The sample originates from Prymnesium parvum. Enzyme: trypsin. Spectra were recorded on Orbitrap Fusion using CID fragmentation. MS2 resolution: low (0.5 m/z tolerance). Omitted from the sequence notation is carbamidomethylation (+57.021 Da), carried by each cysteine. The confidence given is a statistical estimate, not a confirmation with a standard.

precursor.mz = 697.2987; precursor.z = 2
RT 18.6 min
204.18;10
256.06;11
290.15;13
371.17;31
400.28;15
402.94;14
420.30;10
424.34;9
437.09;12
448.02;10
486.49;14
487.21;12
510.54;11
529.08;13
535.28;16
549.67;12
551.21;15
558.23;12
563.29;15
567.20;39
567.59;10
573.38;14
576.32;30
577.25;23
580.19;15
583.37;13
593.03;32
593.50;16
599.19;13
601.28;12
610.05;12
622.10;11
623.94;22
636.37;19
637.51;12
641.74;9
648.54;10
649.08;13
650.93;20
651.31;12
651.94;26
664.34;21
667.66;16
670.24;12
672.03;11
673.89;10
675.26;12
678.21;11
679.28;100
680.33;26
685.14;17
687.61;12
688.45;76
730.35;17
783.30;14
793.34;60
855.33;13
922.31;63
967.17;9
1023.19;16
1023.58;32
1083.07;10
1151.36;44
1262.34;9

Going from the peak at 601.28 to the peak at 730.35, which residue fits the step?
Observed 129.07, residue mass 129.04, matched to glutamate (E).

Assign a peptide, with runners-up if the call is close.
LEQTEEADDSEK
Assignment confidence: 99%
Next best: none

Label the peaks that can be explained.
mz,ion
688.45,p-H2O 2+
922.31,y8
793.34,y7
1151.36,y10
567.20,y10-H2O 2+
593.03,y5
1023.58,y9
371.17,b3
576.32,y10 2+ or y5-NH3
664.34,y6
730.35,b6
573.38,a5
783.30,b7-H2O
583.37,b5-H2O
601.28,b5

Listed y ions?
y5, y6, y7, y8, y9 and y10.